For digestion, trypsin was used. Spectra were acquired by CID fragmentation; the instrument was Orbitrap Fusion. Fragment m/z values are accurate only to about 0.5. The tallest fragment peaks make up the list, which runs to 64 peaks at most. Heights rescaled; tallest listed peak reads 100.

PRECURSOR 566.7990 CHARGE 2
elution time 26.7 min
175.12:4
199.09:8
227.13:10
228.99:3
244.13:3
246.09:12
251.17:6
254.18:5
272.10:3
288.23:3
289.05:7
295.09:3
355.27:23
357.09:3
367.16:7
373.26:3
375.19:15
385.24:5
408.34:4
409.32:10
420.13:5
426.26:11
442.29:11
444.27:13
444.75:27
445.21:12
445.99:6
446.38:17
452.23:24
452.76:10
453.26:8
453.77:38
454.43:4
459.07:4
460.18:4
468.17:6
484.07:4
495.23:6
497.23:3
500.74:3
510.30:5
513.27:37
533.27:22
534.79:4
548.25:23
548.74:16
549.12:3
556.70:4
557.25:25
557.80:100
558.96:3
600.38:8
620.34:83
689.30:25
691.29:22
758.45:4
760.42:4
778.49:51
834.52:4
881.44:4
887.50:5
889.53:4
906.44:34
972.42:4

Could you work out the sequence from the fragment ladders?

The neutral mass of the precursor (m/z 566.7990, 2+) is 1131.583 Da.

The y series goes from the C-terminus, and its starting value is water plus a proton (19.018):
y1 175.12: +156.10 = R
y2 246.09: +70.97 = A
y3 375.19: +129.10 = E
y4 446.38: +71.19 = A
y5 533.27: +86.89 = S
y6 620.34: +87.07 = S
y7 691.29: +70.95 = A
y8 778.49: +87.20 = S
y9 906.44: +127.95 = K/Q
Last y ion to whole peptide (MH+): 226.15 = a gap, perhaps E + P, or L/I + L/I

With a proton (1.007) as the starting point, the b ladder from the N-terminus reads:
b2 227.13: +226.12 = a gap, perhaps E + P, or L/I + L/I
b3 355.27: +128.14 = K/Q
b4 442.29: +87.02 = S
b5 513.27: +70.98 = A
b6 600.38: +87.11 = S
b8 758.45: +158.07 = a gap, perhaps A + S, or G + T
b9 887.50: +129.05 = E
Last b ion to whole peptide (MH+, less water): 227.08 = a gap, perhaps A + R, or K/Q + V, or L/I + N

Reading, N- to C-terminus: <226.12>(K/Q)SASSAEAR (unresolved stretches are given as masses).

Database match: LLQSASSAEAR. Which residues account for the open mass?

LL weighs 226.168, for the gap of 226.12.
Whole peptide: calculated 1131.588 Da, measured 1131.583.

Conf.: 99%
Assignments: [(175.12, "y1"), (199.09, "a2"), (227.13, "b2"), (246.09, "y2"), (355.27, "b3"), (375.19, "y3"), (442.29, "b4"), (444.75, "y9-H2O^2"), (446.38, "y4"), (453.77, "y9^2"), (495.23, "b5-H2O"), (510.30, "y10^2"), (513.27, "b5"), (533.27, "y5"), (557.80, "prec-H2O^2"), (600.38, "b6"), (620.34, "y6"), (691.29, "y7"), (758.45, "b8"), (760.42, "y8-H2O"), (778.49, "y8"), (887.50, "b9"), (906.44, "y9")]